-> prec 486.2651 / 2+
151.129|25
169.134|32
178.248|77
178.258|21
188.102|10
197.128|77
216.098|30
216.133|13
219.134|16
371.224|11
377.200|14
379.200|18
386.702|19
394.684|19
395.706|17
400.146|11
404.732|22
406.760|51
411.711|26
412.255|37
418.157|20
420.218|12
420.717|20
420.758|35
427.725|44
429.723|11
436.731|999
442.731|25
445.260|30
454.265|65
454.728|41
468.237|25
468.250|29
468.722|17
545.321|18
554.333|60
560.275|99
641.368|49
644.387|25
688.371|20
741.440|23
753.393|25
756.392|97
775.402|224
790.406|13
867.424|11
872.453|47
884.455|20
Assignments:
* 169.134 = a2
* 197.128 = b2
* 216.133 = int. SK
* 219.134 = y2
* 377.200 = b7 2+
* 379.200 = y7-H2O 2+
* 404.732 = y8-CH4SO 2+
* 411.711 = b8-H2O 2+
* 412.255 = b4
* 420.717 = b8 2+
* 427.725 = y8-H2O 2+
* 436.731 = y8 2+
* 454.265 = precursor-CH4SO 2+
* 560.275 = y5
* 688.371 = y6
* 753.393 = b7
* 775.402 = y7
* 872.453 = y8
Peptide: VPSKPPM[Oxidation]SL
Assignment confidence: firm, 99%
Calculated mass: 970.5158 Da | Share of listed intensity explained: 68% | Bonds covered: 6 of 8 | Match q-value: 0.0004 | Protein: Ankyrin repeat domain-containing protein 40 (ANKRD40, Q6AI12) | Neutral mass: 970.516 Da | Residues whose order the peaks leave open: P5-M7

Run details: This one is from Homo sapiens. HLA class I peptides from JY cells, spiked with synthetic peptides; DDA LC-MS/MS with precursor range 400-650 m/z. Recorded for this sample: strain: JY cell line. No enzymatic digestion preceded the measurement of these peptides. Precursor fragmentation: CID.